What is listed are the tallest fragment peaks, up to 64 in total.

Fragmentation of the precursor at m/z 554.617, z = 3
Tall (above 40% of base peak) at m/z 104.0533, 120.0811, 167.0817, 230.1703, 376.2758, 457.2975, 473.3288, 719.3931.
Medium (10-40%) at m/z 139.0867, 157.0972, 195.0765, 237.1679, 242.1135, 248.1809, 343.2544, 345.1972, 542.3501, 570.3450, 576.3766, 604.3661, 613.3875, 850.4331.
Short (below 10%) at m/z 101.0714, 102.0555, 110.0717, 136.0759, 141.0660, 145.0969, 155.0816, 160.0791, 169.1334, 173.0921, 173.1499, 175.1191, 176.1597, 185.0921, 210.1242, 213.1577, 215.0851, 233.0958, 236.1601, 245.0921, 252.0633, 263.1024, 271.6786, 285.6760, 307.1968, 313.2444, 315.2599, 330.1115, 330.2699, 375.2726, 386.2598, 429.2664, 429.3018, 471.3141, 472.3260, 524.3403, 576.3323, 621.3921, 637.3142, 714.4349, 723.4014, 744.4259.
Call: [TMT6plex]-LNFDMTAS[Phospho]PK[TMT6plex]
How sure: secure, 99%
Next best: n/a
Mods: a TMT 6/10/11-plex tag on the N-terminus, phosphorylation on S8 and a TMT 6/10/11-plex tag on K10 | Elemental formula: C65[13C]8H119N14[15N]2O23PS | Share of listed intensity explained: 72% | Cleavages seen: 7 of 9 | Protein match: MYND-type zinc finger-containing chromatin reader ZMYND8 (ZMYND8, Q9ULU4) | Neutral mass: 1660.829 Da
Assignments:
- 719.3931: b4+
- 473.3288: y2+
- 376.2758: y1+
- 230.1703: whole tag
- 120.0811: F immonium
- 104.0533: M immonium
- 457.2975: b2+
- 613.3875: y4-H3PO4+
- 604.3661: b3+
- 343.2544: b1+
- 237.1679: y2++
- 542.3501: y3-H3PO4+
- 850.4331: b5+
- 576.3766: a3+
- 315.2599: a1+
- 215.0851: int MT-H2O
- 263.1024: int FD
- 307.1968: y4-H3PO4++
- 145.0969: int TA-CO
- 271.6786: y3-H3PO4++
- 233.0958: int MT
- 155.0816: int TA-H2O
- 714.4349: y5-H3PO4+
- 173.0921: int TA
- 429.3018: a2+

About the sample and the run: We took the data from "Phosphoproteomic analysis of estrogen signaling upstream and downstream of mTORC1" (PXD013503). The sample under study is from Homo sapiens. Recorded for this sample: strain: MCF-7; material: cells; mixed conditions: estrogen; estrogen plus rapamycin. Instrument for these spectra: Q Exactive.